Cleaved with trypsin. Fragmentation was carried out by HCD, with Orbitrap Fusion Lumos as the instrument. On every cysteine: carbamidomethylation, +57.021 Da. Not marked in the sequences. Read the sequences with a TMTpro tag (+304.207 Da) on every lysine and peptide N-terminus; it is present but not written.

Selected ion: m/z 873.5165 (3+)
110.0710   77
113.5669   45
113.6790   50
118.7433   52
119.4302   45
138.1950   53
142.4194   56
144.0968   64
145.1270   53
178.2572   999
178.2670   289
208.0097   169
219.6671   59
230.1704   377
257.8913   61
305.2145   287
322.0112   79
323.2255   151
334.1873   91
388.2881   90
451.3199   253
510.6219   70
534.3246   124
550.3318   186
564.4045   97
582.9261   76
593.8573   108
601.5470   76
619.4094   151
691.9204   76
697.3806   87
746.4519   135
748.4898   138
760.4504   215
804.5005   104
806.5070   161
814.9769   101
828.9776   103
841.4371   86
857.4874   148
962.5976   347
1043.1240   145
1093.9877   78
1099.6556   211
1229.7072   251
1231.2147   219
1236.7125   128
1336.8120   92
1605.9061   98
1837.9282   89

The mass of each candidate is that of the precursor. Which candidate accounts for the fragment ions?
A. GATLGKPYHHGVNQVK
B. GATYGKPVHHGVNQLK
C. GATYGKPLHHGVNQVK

Option B.

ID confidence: 0.99
Peak identities: {"451.32": "y_1 +K", "564.40": "y_2 +L", "806.51": "y_4 +NQ", "962.60": "y_6 +GV", "1099.66": "y_7 +H", "550.33": "y_7^2", "1236.71": "y_8 +H", "1043.12": "y_13^2", "534.32": "b_3 +GAT", "697.38": "b_4 +Y", "593.86": "b_6^2 +GK", "691.92": "b_8^2 +PV", "760.45": "b_9^2 +H", "828.98": "b_10^2 +H", "857.49": "b_11^2 +G", "334.19": "int PVH", "110.07": "immonium H", "305.21": "whole tag"}